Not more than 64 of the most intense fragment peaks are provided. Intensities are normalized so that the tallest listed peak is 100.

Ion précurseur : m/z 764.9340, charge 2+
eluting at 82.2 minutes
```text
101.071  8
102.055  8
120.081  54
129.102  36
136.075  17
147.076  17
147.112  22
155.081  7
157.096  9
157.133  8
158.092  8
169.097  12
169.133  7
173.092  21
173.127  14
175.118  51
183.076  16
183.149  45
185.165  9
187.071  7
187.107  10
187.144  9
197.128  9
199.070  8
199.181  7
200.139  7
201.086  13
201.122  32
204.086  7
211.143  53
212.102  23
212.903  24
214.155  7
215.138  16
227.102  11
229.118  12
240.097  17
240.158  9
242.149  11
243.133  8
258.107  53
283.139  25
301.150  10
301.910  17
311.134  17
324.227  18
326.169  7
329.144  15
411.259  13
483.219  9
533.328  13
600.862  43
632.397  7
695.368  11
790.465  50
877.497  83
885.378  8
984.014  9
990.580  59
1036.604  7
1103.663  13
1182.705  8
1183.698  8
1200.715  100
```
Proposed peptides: {"Q[Deamidated]AGAPLLSGTVTATIK": "very strong"}
Modified residues: deamidation on Q1; Elemental formula: C67H117N17O23; Calculated mass: 1527.8508 Da; Mass error: +1.7 ppm; Share of listed intensity explained: 65%; Order not shown by the fragments: Q1-A2, G9-T10, T12-I15
Peak identities: {"1200.715": "y12", "877.497": "y9", "990.580": "y10", "211.143": "internal PL", "258.107": "b3", "790.465": "y8", "183.149": "internal PL-CO", "600.862": "y12 2+", "129.102": "y1-H2O", "201.122": "internal LS", "147.112": "y1", "173.092": "a2", "324.227": "internal PLL", "240.097": "b3-H2O", "311.134": "b4-H2O", "215.138": "internal TI", "183.076": "b2-H2O", "329.144": "b4", "173.127": "internal LS-CO", "201.086": "b2", "411.259": "internal PLLS", "1103.663": "y11", "533.328": "y5", "169.097": "internal AP", "301.150": "a4", "187.144": "internal TI-CO", "197.128": "internal TI-H2O", "1183.698": "y12-NH3", "1182.705": "y12-H2O", "102.055": "a1", "632.397": "y6"}

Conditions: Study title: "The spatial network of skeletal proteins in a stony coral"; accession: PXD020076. Sample origin: Stylophora pistillata. Conditions of this sample: material: skeleton (cleaned skeletal powder); treatment: BS3 cross-linking; extract: EDTA-insoluble skeletal organic matrix. The protease used was trypsin. The mass spectrometer was Q Exactive HF.